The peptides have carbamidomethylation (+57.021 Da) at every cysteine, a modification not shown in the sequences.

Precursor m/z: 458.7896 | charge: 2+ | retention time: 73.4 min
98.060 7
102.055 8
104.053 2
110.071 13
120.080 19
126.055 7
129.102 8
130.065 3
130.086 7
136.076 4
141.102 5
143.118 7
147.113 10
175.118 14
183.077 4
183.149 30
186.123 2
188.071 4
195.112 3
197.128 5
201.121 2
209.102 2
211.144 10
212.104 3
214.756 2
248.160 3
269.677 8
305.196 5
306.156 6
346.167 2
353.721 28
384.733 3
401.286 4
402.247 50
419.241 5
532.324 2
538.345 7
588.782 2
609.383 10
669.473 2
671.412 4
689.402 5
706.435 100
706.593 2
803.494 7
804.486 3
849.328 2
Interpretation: LPPAHLIR
Posterior probability: 99%
Modifications: none
Mass error: -0.8 ppm
Share of listed intensity explained: 70%
Bond coverage: 6 of 7
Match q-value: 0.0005
Protein match: Phospho-2-dehydro-3-deoxyheptonate aldolase (aroG, Q1LPQ1)
Location: 17-24
Taxon: Cupriavidus metallidurans
Cleavage: one end was not made by the enzyme
Order not fixed by the main ion series: none
Interpreted peaks:
706.435  y6
402.247  y7(2+)
183.149  a2
353.721  y6(2+)
175.118  y1
110.071  immonium H
609.383  y5
211.144  b2
269.677  y4(2+)
803.494  y7
538.345  y4
306.156  internal PAH
305.196  y5(2+)
689.402  y6-NH3
419.241  internal PAHL
401.286  y3
195.112  internal PP
209.102  internal AH
532.324  internal PAHLI

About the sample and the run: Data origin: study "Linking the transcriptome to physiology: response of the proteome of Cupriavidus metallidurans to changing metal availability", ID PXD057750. Source species: Cupriavidus metallidurans CH34. Conditions of this sample: medium: Tris-buffered mineral salt medium with sodium gluconate. Enzymatic digestion was performed using trypsin. Note that the data were acquired on Orbitrap Exploris 480 with HCD fragmentation.